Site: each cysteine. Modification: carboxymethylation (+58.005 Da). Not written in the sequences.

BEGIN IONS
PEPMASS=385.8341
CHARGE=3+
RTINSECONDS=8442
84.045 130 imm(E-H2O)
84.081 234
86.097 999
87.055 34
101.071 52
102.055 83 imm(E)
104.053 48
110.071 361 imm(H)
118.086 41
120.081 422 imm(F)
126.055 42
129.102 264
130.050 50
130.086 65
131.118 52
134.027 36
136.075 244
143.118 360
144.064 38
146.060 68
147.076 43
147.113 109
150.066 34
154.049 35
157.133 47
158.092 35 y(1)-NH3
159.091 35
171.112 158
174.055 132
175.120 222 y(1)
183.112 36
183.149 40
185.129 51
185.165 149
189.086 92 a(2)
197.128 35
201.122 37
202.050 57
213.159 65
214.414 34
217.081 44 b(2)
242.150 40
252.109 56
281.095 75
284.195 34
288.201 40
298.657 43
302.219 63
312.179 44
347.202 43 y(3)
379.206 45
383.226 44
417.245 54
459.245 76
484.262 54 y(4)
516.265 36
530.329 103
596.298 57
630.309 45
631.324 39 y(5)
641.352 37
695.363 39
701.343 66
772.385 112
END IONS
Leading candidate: SEFCFHTAR (0.65)
Observed mass: 1154.480 Da

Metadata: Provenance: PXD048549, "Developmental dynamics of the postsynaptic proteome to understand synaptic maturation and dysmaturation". Organisms in this study: Callithrix jacchus and Mus musculus. Proteolysis was carried out with trypsin. Fragment spectra were generated by HCD and measured on Q Exactive HF-X.